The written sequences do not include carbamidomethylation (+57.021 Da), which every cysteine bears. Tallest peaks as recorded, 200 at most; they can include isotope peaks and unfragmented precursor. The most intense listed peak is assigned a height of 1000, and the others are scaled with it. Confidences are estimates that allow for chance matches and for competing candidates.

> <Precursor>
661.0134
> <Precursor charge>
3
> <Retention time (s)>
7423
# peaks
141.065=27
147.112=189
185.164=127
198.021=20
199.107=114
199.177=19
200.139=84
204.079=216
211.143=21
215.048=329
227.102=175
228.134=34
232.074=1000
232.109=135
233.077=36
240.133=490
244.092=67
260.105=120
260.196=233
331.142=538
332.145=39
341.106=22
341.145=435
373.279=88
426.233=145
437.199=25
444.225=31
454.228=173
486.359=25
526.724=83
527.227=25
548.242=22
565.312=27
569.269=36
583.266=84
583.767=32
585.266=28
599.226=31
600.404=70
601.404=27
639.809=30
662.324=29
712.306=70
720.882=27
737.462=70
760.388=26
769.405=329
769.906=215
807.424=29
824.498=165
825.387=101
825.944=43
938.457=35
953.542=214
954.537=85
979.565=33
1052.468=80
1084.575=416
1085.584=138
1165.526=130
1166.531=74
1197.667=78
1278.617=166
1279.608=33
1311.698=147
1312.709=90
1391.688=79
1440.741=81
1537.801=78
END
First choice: ACVIPENIMESHNIILK (99%)
Modified residues: only the fixed ones
Theoretical neutral mass: 1980.0173 Da
Cleavages seen: 15 of 16
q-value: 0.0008
Cleavage: one end was not made by the enzyme
Order taken from the database: A1-C2
Annotated peaks:
147.112: y1+
199.107: PE-CO internal
200.139: NI-CO internal
204.079: a2+
211.143: IP internal
227.102: PE internal
228.134: NI internal
232.074: b2+
232.109: CV-CO internal
233.077: b2+ 13C
244.092: EN internal
260.105: CV internal
260.196: y2+
331.142: b3+
332.145: b3+ 13C
341.145: PEN internal
373.279: y3+
444.225: b4+
454.228: IPEN internal
486.359: y4+
585.266: PENIM internal
600.404: y5+
601.404: y5+ 13C
720.882: y12++
737.462: y6+
760.388: y13-H2O++
769.405: y13++
769.906: y13++ 13C
824.498: y7+
825.944: y14++
953.542: y8+
954.537: y8+ 13C
1084.575: y9+
1085.584: y9+ 13C
1197.667: y10+
1311.698: y11+
1312.709: y11+ 13C
1440.741: y12+
1537.801: y13+

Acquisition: Proteolytic enzyme: trypsin. MS/MS acquired on Q Exactive Plus.